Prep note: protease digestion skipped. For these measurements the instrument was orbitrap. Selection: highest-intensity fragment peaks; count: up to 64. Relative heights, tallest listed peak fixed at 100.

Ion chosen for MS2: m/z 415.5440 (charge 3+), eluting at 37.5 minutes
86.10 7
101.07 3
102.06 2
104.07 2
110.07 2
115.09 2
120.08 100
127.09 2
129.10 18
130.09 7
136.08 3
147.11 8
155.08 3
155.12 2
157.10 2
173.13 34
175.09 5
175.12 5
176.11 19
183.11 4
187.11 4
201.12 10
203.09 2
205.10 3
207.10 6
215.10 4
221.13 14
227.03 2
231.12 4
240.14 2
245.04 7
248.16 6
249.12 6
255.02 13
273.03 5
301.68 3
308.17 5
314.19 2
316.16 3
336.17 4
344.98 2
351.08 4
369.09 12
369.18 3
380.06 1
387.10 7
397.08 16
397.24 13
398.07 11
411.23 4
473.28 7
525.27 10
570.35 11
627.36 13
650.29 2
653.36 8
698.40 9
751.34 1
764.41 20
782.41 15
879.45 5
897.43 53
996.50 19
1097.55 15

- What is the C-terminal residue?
  Lysine (K)

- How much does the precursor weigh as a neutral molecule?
  A neutral mass of 1243.610 Da follows from (m/z − 1.00728) × 3.

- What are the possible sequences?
  1) FTVDEKNYTK, 99%

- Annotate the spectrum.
  102.06  immonium E
120.08  immonium F
129.10  y1-18
130.09  y1-17
136.08  immonium Y
147.11  y1
173.13  int(TV-28)
183.11  int(TV-18)
187.11  int(VD-28)
201.12  int(TV)
215.10  int(VD)
221.13  a2
248.16  y2
249.12  b2
525.27  y4
653.36  y5
782.41  y6
897.43  y7
996.50  y8
1097.55  y9

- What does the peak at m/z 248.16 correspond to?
  The peak at m/z 248.16 comes from y2, that is, the last 2 residues (TK), charge 1+.

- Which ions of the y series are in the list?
  y1, y2, y4, y5, y6, y7, y8 and y9.